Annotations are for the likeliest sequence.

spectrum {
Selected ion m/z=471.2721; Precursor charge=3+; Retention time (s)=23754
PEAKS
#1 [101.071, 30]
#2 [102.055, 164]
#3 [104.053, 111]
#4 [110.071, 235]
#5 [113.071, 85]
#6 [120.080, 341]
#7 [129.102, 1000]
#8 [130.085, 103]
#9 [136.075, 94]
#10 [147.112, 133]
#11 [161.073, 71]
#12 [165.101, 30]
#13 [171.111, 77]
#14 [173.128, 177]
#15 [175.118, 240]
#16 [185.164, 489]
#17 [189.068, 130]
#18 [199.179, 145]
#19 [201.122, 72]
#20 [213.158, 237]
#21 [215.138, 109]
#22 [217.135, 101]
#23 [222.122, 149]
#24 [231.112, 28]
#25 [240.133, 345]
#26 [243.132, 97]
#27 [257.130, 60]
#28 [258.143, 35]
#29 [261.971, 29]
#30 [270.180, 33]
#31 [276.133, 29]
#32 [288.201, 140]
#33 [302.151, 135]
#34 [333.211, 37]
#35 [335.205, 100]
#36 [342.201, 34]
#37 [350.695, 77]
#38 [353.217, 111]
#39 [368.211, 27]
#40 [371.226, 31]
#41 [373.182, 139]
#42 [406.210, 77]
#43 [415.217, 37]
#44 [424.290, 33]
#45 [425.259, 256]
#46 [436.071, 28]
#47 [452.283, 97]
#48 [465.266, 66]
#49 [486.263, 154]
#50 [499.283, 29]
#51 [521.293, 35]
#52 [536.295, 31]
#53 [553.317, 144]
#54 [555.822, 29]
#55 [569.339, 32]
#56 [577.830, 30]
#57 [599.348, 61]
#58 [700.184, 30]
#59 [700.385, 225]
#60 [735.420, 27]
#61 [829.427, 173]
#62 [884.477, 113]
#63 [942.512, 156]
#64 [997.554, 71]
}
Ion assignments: 101.071: imm Q | 102.055: a1 | 110.071: imm H | 120.080: imm F | 175.118: y1 | 240.133: b2-H2O | 258.143: b2 | 288.201: y2 | 342.201: VIE internal | 350.695: y5++ | 353.217: b3-H2O | 371.226: b3 | 406.210: y6-H2O++ | 415.217: y6++ | 425.259: y3 | 452.283: b4-H2O | 465.266: p-H2O+++ | 521.293: y8++ | 536.295: y4-NH3 | 553.317: y4 | 577.830: y9++ | 700.385: y5 | 829.427: y6 | 942.512: y7
ID: EKLVIEFQHLR
Confidence: almost certain, 99%
PTMs: none
Molecular formula: C65H106N18O17
Calculated mass: 1410.7983 Da
From protein: V-type proton ATPase subunit (TRIADDRAFT_37067, B3RJ29)

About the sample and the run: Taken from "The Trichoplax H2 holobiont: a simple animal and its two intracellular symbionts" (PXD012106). The sample was obtained from Trichoplax sp. H2. Metaproteomics of whole Trichoplax H2 animals hosting two intracellular bacterial symbionts. Pooled samples of 10 or 30 individuals were analysed to characterise symbiont physiology. No experimental contrast between conditions is designed. Digestion enzyme: trypsin. Spectra from Q Exactive, fragmentation method HCD.